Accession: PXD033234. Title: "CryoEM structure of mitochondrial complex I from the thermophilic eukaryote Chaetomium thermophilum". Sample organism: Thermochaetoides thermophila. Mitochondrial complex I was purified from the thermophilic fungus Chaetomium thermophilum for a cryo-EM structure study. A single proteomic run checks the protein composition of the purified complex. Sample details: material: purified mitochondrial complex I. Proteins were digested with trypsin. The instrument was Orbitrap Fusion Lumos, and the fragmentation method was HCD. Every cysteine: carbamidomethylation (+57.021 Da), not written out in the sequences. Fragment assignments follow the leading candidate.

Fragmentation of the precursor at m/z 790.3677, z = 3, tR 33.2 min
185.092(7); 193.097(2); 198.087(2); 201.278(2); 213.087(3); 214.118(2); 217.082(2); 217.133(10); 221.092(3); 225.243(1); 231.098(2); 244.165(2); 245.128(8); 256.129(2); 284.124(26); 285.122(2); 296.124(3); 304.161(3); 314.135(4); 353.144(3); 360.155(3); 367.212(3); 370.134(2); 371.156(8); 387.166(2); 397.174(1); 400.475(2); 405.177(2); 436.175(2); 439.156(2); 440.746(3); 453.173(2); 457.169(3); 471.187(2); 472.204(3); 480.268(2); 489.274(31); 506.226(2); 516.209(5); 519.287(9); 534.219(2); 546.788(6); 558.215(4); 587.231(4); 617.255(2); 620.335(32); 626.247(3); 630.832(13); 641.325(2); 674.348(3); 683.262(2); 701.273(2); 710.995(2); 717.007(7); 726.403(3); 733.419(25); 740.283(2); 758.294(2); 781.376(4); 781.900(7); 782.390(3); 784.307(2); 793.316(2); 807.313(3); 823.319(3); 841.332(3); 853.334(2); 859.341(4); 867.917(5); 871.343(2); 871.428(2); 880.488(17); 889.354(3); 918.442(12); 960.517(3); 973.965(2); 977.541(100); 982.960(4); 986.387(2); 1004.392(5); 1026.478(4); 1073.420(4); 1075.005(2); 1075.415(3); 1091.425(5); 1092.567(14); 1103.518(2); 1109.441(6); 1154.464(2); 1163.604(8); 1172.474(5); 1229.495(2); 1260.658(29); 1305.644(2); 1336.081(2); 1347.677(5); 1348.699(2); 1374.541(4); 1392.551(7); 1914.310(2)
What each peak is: 304.161 [y(2)+], 519.287 [y(4)+], 620.335 [y(5)+], 733.419 [y(6)+], 367.212 [y(6)++], 880.488 [y(7)+], 440.746 [y(7)++], 977.541 [y(8)+], 489.274 [y(8)++], 1092.567 [y(9)+], 546.788 [y(9)++], 1163.604 [y(10)+], 1260.658 [y(11)+], 630.832 [y(11)++], 1347.677 [y(12)+], 674.348 [y(12)++], 781.900 [y(15)++], 867.917 [y(17)++], 918.442 [y(18)++], 982.960 [y(19)++], 1026.478 [y(20)++], 1075.005 [y(21)++], 717.007 [y(21)+++], 1103.518 [y(22)++], 221.092 [b(2)+], 405.177 [b(4)+], 534.219 [b(5)+], 807.313 [b(8)+], 1109.441 [b(12)+], 1392.551 [b(15)+], 960.517 [y(8)-NH3+], 480.268 [y(8)-H2O++], 973.965 [y(19)-H2O++], 387.166 [b(4)-H2O+], 516.209 [b(5)-H2O+], 617.255 [b(6)-H2O+], 1004.392 [b(11)-H2O+], 1091.425 [b(12)-H2O+], 1374.541 [b(15)-H2O+], 193.097 [a(2)+], 506.226 [a(5)+], 185.092 [int(PS)], 213.087 [int(DP)], 217.082 [int(SE)], 217.133 [int(PF-CO)], 231.098 [int(ET)], 245.128 [int(PF)], 256.129 [int(SPA)], 284.124 [int(PAD)], 296.124 [int(PSE-H2O)], 314.135 [int(PSE)], 360.155 [int(DPF)], 371.156 [int(GPSE)], 472.204 [int(PSETG)], 587.231 [int(PSETGD)], 641.325 [int(PADPFI)]
Top candidate: YGPSETGDGGTSPADPFITSKER - confident, 99%
Modifications: none
Molecular formula: C101H153N27O39
Calculated monoisotopic mass: 2368.0819 Da
Matched intensity: 82%
Bond coverage: 17 of 22
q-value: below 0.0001
Protein: chitin synthase (CTHT_0030070, G0S3N9)
Protein's organism: Chaetomium thermophilum
Measured neutral mass: 2368.081 Da
Order not fixed by the main ion series: G7-D8, G9-T11, S20-K21, E22-R23